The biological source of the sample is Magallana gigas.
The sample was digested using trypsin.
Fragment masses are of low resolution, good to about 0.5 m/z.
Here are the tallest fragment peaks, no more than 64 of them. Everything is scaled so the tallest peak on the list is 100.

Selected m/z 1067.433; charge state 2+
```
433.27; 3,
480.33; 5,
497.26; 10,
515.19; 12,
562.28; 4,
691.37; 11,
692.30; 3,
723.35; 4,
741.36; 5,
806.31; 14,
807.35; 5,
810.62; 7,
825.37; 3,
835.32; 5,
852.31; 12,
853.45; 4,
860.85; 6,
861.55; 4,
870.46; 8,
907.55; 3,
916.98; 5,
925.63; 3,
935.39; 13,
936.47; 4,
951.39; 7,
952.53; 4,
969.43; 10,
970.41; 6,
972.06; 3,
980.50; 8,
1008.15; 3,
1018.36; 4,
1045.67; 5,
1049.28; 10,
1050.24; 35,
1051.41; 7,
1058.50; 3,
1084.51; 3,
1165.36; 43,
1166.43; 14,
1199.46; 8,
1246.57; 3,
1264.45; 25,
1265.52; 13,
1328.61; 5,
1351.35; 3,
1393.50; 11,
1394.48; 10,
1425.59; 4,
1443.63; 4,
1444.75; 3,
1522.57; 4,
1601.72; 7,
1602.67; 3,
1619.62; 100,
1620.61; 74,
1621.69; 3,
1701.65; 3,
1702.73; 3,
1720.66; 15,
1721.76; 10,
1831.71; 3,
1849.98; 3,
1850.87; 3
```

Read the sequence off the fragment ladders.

For precursor m/z 1067.433 and charge 2+: neutral mass 2132.851 Da.

y fragments, read from the C-terminus, starting with one water and one proton (19.018):
y 433.27: +414.25 = a gap that this step does not resolve
y 562.28: +129.01 = E
y 691.37: +129.09 = E
y 806.31: +114.94 = D
y 935.39: +129.08 = E
y 1050.24: +114.85 = D
y 1165.36: +115.12 = D
y 1264.45: +99.09 = V
y 1393.50: +129.05 = E
y 1522.57: +129.07 = E
y 1619.62: +97.05 = P
y 1720.66: +101.04 = T
From: last y ion; to: whole peptide (MH+); difference: 413.20 = a gap that this step does not resolve

b series, read from the N-terminus, beginning at a proton (1.007):
b 515.19: +514.18 = a gap that this step does not resolve
b 741.36: +226.17 = a gap that may be E + P, or L/I + L/I (this step gives no order)
b 870.46: +129.10 = E
b 969.43: +98.97 = V
b 1084.51: +115.08 = D
b 1199.46: +114.95 = D
b 1328.61: +129.15 = E
b 1443.63: +115.02 = D
b 1701.65: +258.02 = possibly E + E
Interval from the last b ion to the full peptide (MH+ less H2O): 414.20 = a gap that this step does not resolve

From these steps alone: <gap 413.20>TPEEVDDEDEE<gap 414.25>.

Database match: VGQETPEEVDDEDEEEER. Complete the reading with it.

VGQE weighs 413.191, for the gap of 413.20.
EER weighs 414.186, for the gap of 414.25.
Whole peptide: calculated 2132.851 Da, measured 2132.851.

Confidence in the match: 0.99
Fragment matches:
433.27 → y(3)
497.26 → b(5)-H2O
515.19 → b(5)
562.28 → y(4)
691.37 → y(5)
692.30 → y(5) M+1
723.35 → b(7)-H2O
741.36 → b(7)
806.31 → y(6)
807.35 → y(6) M+1
852.31 → b(8)-H2O
860.85 → y(14)++
870.46 → b(8)
935.39 → y(7)
936.47 → y(7) M+1
951.39 → b(9)-H2O
969.43 → b(9)
970.41 → b(9) M+1
1050.24 → y(8)
1051.41 → y(8) M+1
1058.50 → parent-H2O++
1084.51 → b(10)
1165.36 → y(9)
1166.43 → y(9) M+1
1199.46 → b(11)
1246.57 → y(10)-H2O
1264.45 → y(10)
1265.52 → y(10) M+1
1328.61 → b(12)
1393.50 → y(11)
1394.48 → y(11) M+1
1425.59 → b(13)-H2O
1443.63 → b(13)
1444.75 → b(13) M+1
1522.57 → y(12)
1601.72 → y(13)-H2O
1619.62 → y(13)
1620.61 → y(13) M+1
1701.65 → b(15)
1720.66 → y(14)
1721.76 → y(14) M+1
1831.71 → y(15)-H2O